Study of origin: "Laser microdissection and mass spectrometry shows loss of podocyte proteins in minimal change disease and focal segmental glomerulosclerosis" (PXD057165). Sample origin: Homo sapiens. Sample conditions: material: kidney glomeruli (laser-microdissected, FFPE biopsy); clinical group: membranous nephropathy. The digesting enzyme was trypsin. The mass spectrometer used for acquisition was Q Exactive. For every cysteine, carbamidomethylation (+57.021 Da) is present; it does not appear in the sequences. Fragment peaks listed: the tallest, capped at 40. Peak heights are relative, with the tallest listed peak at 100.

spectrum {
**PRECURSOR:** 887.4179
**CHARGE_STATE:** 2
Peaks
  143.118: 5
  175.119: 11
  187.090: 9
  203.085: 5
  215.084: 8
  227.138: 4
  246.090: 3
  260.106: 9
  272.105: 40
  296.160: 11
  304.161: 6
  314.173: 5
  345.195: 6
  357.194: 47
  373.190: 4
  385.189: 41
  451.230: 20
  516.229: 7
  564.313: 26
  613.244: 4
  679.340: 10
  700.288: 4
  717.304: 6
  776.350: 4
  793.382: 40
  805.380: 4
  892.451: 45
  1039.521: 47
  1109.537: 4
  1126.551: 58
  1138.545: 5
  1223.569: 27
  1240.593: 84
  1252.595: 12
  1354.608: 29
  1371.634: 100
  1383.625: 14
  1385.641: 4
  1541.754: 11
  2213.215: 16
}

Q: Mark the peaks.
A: 175.119 is y1, 304.161 is y2, 451.230 is y3, 564.313 is y4, 679.340 is y5, 793.382 is y6, 203.085 is b2, 260.106 is b3, 373.190 is b4, 776.350 is y6-NH3, 1383.625 is y11-H2O, 345.195 is a4

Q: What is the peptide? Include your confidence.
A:
- AMGIM[Oxidation]NSFLNDIFER, 99%

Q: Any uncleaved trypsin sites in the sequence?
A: No missed sites.

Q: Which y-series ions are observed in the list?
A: y1, y2, y3, y4, y5 and y6.